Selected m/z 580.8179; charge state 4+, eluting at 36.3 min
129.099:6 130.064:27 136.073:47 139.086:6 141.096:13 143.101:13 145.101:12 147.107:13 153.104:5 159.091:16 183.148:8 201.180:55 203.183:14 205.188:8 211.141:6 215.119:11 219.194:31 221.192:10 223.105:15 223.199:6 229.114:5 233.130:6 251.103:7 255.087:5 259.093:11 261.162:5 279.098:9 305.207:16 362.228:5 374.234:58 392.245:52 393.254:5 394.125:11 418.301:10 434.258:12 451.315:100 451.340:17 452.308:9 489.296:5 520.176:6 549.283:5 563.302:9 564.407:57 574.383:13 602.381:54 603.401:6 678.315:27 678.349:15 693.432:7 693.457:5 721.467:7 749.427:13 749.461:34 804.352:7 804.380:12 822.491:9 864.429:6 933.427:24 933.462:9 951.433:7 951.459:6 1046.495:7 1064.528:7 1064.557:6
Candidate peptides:
1) [+304.2054]-SPIFLGSYDDVEEIK[+304.2054] (0.99)
Share of listed intensity explained: 38%
Order not shown by the fragments: L5-V11
Assigned peaks: y1 (451.315), y2 (564.407), b3 (602.381), b1 (392.245), imm(Y) (136.073), b4 (749.461), a3 (574.383), int YDD (394.125), y4 (822.491), y3 (693.457), b2 (489.296)

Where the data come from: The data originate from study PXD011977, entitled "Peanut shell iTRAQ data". The sample was obtained from Arachis hypogaea. Sample details: run type: fraction series; material: shell; extract: high-pH reversed-phase peptide fraction; itraq channels: mixed treatment conditions. The proteins underwent trypsin digestion. Measurements were performed with TripleTOF 5600 as the instrument.